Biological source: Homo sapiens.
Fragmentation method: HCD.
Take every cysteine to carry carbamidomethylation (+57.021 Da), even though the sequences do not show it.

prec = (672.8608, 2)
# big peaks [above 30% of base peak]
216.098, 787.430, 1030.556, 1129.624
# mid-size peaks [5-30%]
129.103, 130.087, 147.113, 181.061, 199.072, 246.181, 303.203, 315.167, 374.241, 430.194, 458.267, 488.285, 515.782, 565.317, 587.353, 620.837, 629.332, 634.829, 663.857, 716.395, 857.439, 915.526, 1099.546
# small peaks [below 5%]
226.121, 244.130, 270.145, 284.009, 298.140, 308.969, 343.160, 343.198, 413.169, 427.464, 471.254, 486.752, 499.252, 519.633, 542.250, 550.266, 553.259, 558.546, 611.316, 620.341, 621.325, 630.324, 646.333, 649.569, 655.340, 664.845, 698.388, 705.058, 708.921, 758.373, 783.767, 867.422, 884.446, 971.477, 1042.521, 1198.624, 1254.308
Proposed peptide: SQVDKAEVNAGVK
Conf.: very strong, 99%
Chemical formula: C56H97N17O21; From protein: Chondroitin sulfate N-acetylgalactosaminyltransferase 1 (CSGALNACT1, Q8TDX6); Species: Homo sapiens; Observed mass: 1343.707 Da; Residues whose order the peaks leave open: S1-Q2
Assigned peaks: y1-H2O+ = 129.103; y1-NH3+ = 130.087; y1+ = 147.113; b2-NH3+ = 199.072; b2+ = 216.098; internal-DK = 244.130; y2+ = 246.181; b3-NH3+ = 298.140; y3+ = 303.203; b3+ = 315.167; internal-QVD = 343.160; internal-VDK = 343.198; y4+ = 374.241; b4-NH3+ = 413.169; b4+ = 430.194; y9++ = 458.267; y5-NH3+ = 471.254; y5+ = 488.285; y10++ = 515.782; b11++ = 550.266; y11++ = 565.317; y6+ = 587.353; b6-H2O+ = 611.316; y12-H2O++ = 620.341; y12-NH3++ = 620.837; b6+ = 629.332; parent-H2O++ = 663.857; y7-H2O+ = 698.388; y7+ = 716.395; b7+ = 758.373; y8+ = 787.430; b8+ = 857.439; y9+ = 915.526; b9+ = 971.477; y10+ = 1030.556; b10+ = 1042.521; b11+ = 1099.546; y11+ = 1129.624